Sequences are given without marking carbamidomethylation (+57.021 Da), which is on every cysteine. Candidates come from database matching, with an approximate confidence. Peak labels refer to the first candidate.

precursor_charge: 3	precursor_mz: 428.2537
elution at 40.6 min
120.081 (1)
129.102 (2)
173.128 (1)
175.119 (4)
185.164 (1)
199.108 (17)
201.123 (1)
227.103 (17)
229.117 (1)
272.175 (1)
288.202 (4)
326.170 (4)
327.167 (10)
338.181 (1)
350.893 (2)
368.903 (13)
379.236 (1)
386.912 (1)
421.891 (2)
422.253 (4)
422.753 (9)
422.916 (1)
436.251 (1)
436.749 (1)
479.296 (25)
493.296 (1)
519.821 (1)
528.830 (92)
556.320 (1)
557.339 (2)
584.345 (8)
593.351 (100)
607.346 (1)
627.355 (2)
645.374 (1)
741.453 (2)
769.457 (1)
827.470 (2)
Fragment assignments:
173.128: internal-LS-CO
175.119: y1
199.108: a2
201.123: internal-LS
227.103: b2
229.117: internal-EV
288.202: y2
326.170: b3
379.236: y6++
422.253: precursor-H2O+++
422.753: y7++
479.296: y8++
519.821: y9-H2O++
528.830: y9++
556.320: y4-NH3
584.345: y10-H2O++
593.351: y10++
627.355: y5-NH3
827.470: y7-NH3
Best hit: PEVLSLARELR
Confidence: high, 99%
Modified residues: none; Calculated monoisotopic mass: 1281.7405 Da; Intensity explained: 86%; Bond coverage: 7 of 10; Residues the ladder does not order: L6-E9

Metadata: Experimental condition: run type: standard. The data were collected using HCD fragmentation. Material: synthetic peptides.